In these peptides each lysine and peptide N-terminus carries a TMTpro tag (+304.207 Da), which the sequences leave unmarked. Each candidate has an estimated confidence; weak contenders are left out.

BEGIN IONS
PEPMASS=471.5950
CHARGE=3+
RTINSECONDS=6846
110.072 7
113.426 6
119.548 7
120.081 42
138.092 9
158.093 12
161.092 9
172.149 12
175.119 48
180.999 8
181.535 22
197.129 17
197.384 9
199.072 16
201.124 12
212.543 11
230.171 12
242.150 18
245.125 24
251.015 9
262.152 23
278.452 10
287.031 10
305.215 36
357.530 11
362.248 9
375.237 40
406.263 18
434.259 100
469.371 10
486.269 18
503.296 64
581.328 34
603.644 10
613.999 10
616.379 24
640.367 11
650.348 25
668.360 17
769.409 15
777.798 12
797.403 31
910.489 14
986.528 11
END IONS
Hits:
1. EFSEIQLSR - confident
Modified residues: only the fixed ones
Precursor mass error: -0.0 ppm
Matched intensity: 72%
Taxon: Mus musculus
Measured neutral mass: 1411.763 Da
Residues the ladder does not order: none
Annotation:
m/z 120.081: imm F
m/z 158.093: y1-NH3
m/z 175.119: y1
m/z 201.124: int(LS)
m/z 242.150: int(IQ)
m/z 245.125: y2-NH3
m/z 262.152: y2
m/z 305.215: intact tag
m/z 375.237: y3
m/z 406.263: a1
m/z 434.259: b1
m/z 486.269: y4-NH3
m/z 503.296: y4
m/z 581.328: b2
m/z 616.379: y5
m/z 640.367: a3
m/z 650.348: b3-H2O
m/z 668.360: b3
m/z 769.409: a4
m/z 797.403: b4
m/z 910.489: b5

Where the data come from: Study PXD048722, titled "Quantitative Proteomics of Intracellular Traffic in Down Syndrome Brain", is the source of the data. Species: Mus musculus. The sample: strain: Ts65Dn x B6C3F1 offspring; material: cerebral cortex synaptic fraction; extract: Triton-insoluble synaptic fraction. Digest: trypsin. Instrument | Orbitrap Fusion.